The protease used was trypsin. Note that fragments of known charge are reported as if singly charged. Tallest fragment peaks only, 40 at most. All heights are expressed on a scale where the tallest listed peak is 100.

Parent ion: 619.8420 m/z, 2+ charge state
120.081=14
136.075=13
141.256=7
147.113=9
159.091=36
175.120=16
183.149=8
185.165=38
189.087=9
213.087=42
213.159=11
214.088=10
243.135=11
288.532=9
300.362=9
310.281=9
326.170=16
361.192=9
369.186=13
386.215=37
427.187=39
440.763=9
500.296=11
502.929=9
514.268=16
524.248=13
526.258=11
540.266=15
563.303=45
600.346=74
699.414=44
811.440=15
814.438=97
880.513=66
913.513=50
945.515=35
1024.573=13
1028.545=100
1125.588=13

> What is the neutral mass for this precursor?
1237.669 Da, found by subtracting 1.00728 from the m/z and multiplying the difference by 2.

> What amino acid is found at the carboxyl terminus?
Arginine, R.

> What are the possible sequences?
LPDVDVTLPNR (near certain, 99%)

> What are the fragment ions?
1028.545 y_9; 814.438 y_7; 600.346 y_5; 913.513 y_8; 563.303 y_10++; 699.414 y_6; 213.087 internal-PD; 386.215 y_3; 175.120 y_1; 326.170 b_3; 540.266 b_5; 1125.588 y_10; 369.186 y_3-NH3; 214.088 internal-PD isotope; 183.149 a_2

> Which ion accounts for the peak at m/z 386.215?
m/z 386.215 = y_3; the last 3 residues (PNR), charge 1+.

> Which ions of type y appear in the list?
y1, y3, y5, y6, y7, y8, y9 and y10.